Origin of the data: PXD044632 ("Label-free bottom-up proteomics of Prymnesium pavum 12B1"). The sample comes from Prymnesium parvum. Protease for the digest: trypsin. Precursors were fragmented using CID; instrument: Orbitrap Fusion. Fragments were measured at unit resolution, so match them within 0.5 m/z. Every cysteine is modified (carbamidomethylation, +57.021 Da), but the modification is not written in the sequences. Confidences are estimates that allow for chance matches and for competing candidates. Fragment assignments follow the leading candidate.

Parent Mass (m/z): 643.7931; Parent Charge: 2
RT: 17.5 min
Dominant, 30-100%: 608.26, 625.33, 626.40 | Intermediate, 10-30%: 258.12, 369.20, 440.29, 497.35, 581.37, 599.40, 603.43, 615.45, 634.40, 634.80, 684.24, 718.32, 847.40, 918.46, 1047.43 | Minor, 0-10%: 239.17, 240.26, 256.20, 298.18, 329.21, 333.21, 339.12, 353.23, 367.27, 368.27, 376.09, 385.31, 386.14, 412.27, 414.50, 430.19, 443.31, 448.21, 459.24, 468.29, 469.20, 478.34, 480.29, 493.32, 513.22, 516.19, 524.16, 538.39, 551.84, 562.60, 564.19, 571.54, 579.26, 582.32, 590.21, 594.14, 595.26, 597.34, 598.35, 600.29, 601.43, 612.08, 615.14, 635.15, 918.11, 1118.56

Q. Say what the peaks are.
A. 240.26 -> b3, 258.12 -> y2-H2O, 329.21 -> y3-H2O, 369.20 -> b4, 412.27 -> a5, 440.29 -> b5, 599.40 -> y13-H2O++, 603.43 -> y7, 608.26 -> y13++, 634.80 -> parent-H2O++, 684.24 -> b7, 718.32 -> y8, 847.40 -> y9, 918.46 -> y10, 1047.43 -> y11, 1118.56 -> y12

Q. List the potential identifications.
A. APAEAEDGAAGAEK (secure)